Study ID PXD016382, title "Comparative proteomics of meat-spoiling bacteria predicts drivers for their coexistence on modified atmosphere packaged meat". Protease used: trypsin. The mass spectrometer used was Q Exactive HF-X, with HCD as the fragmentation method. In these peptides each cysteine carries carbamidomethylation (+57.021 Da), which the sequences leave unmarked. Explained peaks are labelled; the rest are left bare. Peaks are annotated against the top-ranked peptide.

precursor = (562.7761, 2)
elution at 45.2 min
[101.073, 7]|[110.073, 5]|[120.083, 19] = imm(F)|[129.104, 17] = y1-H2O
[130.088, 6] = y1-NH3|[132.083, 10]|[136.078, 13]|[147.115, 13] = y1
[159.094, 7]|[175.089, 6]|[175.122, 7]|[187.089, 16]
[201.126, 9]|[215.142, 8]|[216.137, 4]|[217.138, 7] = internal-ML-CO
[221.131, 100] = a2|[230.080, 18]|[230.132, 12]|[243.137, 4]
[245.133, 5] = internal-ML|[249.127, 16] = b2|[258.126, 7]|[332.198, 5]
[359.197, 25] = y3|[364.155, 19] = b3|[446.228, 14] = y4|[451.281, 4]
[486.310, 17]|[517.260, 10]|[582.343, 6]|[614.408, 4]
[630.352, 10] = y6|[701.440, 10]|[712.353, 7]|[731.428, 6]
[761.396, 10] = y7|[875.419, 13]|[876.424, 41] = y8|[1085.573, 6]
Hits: {"TFDMLASPDK": "99%"}
Modifications: none | Calculated monoisotopic mass: 1123.5220 Da | Error: +13.9 ppm | Cleavages seen: 6 of 9 | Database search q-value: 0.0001 | Precursor neutral mass: 1123.538 Da